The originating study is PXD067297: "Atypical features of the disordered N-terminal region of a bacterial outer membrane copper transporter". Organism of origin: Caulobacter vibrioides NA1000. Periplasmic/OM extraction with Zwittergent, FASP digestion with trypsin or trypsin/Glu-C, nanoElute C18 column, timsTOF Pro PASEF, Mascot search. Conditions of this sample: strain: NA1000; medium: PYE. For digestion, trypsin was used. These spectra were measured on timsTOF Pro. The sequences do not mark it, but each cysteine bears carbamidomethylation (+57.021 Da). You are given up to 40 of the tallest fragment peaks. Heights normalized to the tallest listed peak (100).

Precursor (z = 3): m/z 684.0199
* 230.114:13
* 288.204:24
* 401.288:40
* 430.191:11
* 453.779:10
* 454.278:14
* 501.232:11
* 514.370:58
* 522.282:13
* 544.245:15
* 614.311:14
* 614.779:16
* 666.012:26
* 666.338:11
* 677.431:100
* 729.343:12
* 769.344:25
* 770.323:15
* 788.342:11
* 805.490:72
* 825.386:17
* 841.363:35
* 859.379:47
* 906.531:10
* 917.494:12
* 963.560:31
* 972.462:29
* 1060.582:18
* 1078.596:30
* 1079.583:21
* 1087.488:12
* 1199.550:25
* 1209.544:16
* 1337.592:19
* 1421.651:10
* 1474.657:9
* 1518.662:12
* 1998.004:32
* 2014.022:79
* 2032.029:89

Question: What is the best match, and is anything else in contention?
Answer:
1. ESAAKN[+0.9840]GEALDGTQYILIR: fairly confident, 90%

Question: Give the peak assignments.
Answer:
- 677.431: y5
- 805.490: y6
- 514.370: y4
- 859.379: b9
- 401.288: y3
- 841.363: b9-H2O
- 963.560: y8
- 1078.596: y9
- 972.462: b10
- 288.204: y2
- 1060.582: y9-H2O
- 825.386: b16 2+
- 614.779: b13-NH3 2+
- 770.323: b8-H2O
- 544.245: b11 2+
- 230.114: internal TQ
- 917.494: y17 2+
- 1087.488: b11
- 1518.662: b15-H2O
- 788.342: b8
- 430.191: b9 2+
- 453.779: y7 2+
- 906.531: y7

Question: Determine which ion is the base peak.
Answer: That peak, m/z 677.431, is y5: the last 5 residues (YILIR), charge 1+.

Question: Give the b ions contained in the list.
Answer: b8, b9, b10, b11 and b16.